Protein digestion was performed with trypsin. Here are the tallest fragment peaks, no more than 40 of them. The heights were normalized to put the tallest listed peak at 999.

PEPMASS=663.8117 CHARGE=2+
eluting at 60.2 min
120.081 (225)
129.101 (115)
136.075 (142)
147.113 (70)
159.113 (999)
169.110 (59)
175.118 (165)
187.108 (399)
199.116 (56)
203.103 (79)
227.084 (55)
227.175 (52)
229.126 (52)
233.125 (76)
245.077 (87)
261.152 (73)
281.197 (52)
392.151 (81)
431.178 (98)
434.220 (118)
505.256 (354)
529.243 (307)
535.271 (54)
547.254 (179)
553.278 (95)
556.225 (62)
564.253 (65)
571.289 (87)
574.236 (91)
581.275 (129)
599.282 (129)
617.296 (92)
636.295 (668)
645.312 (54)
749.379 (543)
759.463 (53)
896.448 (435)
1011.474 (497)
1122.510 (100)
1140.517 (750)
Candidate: SVEDFLMAMQR
Match confidence: very high, 99%
Mods: none
Elemental formula: C56H91N15O18S2
Theoretical neutral mass: 1325.6108 Da
Mass error: -1.5 ppm
Intensity explained: 70%
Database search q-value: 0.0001
Observed mass: 1325.609 Da
Ion assignments: 120.081 [immonium F], 159.113 [a2], 175.118 [y1], 187.108 [b2], 245.077 [internal ED], 431.178 [b4], 434.220 [y3], 505.256 [y4], 636.295 [y5], 749.379 [y6], 896.448 [y7], 1011.474 [y8], 1122.510 [y9-H2O], 1140.517 [y9]